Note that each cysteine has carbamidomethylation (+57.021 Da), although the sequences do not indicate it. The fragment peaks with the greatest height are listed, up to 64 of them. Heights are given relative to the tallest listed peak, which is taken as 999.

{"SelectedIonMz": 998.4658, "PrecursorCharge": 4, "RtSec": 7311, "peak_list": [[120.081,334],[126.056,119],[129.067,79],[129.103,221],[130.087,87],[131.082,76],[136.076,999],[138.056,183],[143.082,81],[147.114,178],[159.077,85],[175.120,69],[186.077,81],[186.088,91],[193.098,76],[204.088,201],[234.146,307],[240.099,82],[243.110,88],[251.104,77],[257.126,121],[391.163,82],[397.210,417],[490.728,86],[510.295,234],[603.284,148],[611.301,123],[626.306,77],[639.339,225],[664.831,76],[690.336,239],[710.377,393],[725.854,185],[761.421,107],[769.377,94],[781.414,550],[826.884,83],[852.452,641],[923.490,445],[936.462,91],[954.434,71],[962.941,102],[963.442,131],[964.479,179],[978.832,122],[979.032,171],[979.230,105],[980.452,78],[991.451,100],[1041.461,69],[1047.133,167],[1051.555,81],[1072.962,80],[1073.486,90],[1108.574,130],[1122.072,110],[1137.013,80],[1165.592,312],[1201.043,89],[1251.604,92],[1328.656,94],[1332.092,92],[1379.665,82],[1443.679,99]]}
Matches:
* ASPSQSQHISDLQASDGSQGYQQFDYGGQAAAAEIYSK, 0.99
Molecular formula: C170H252N48O64; Mass error: +10.0 ppm; Intensity explained: 76%; Cleavages seen: 25 of 37; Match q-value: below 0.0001; Protein match: Uncharacterized protein (A0A8R2M5H8); Protein positions: 162-199; Species: Bombyx mori; Precursor neutral mass: 3989.834 Da
Assigned peaks:
imm F 120.081
y1-18 129.103
y1-17 130.087
a2 131.082
imm Y 136.076
int(AA) 143.082
y1 147.114
b2 159.077
int(QG) 186.088
y2 234.146
int(GGQ) 243.110
int(YS) 251.104
int(QQ) 257.126
int(QFD) 391.163
y3 397.210
y4 510.295
b12^2+ 626.306
y5 639.339
y13^2+ 664.831
b13^2+ 690.336
y6 710.377
b14^2+ 725.854
b15^2+ 769.377
y7 781.414
b16^2+ 826.884
y8 852.452
y9 923.490
b9 936.462
b19-17^2+ 954.434
b19^2+ 962.941
b19^2+ 13C 963.442
b20^2+ 991.451
y10 1051.555
y11 1108.574
b22^2+ 1137.013
y12 1165.592
b23^2+ 1201.043
b12 1251.604
y13 1328.656
b25^2+ 1332.092
b13 1379.665
y14 1443.679

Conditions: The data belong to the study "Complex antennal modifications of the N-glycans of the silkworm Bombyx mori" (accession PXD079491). The sample comes from Bombyx mori. Experimental condition: extract: HILIC glycopeptide enrichment, trypsin in-solution digest. The proteins underwent trypsin digestion. The spectra come from Q Exactive HF, and fragmentation was by HCD.